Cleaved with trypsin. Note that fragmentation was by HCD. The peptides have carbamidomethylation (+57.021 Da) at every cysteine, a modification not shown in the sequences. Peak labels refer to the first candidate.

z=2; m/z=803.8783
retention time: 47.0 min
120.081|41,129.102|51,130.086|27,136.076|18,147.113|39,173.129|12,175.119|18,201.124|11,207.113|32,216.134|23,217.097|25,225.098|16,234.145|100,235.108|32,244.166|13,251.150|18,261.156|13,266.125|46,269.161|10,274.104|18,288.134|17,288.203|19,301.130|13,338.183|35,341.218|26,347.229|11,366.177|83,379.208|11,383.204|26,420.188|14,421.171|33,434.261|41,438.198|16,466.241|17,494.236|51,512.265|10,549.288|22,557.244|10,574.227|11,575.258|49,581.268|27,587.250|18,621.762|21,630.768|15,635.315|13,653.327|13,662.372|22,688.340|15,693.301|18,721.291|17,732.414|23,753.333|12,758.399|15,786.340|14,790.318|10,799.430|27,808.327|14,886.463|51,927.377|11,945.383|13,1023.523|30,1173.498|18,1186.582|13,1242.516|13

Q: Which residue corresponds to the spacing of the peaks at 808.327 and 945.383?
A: Delta = 137.056; match: histidine (H) (residue mass 137.059).

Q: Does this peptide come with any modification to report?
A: No, nothing to report.

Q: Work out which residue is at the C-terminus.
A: Lysine (K)

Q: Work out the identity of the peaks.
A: {"147.11": "y1 +K", "234.15": "y2 +S", "347.23": "y3 +L", "434.26": "y4 +S", "549.29": "y5 +D", "662.37": "y6 +L", "799.43": "y7 +H", "886.46": "y8 +S", "1023.52": "y9 +H", "512.27": "y9++", "1186.58": "y10 +Y", "235.11": "b2 +FS", "421.17": "b4 +AD", "721.29": "b6 +YH", "808.33": "b7 +S", "945.38": "b8 +H", "1173.50": "b10 +LD", "587.25": "b10++", "630.77": "b11++ +S", "129.10": "y1-H2O", "130.09": "y1-NH3", "216.13": "y2-H2O", "217.10": "b2-H2O", "288.13": "b3-H2O", "790.32": "b7-H2O", "927.38": "b8-H2O", "1242.52": "b11-H2O", "621.76": "b11-H2O++", "207.11": "a2", "693.30": "a6", "173.13": "internal-SL-CO", "201.12": "internal-SL", "225.10": "internal-HS", "251.15": "internal-HL", "274.10": "internal-SAD", "301.13": "internal-YH", "338.18": "internal-SHL", "366.18": "internal-HLD", "120.08": "imm(F)", "136.08": "imm(Y)"}

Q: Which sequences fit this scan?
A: FSADYHSHLDSLSK, probability 99%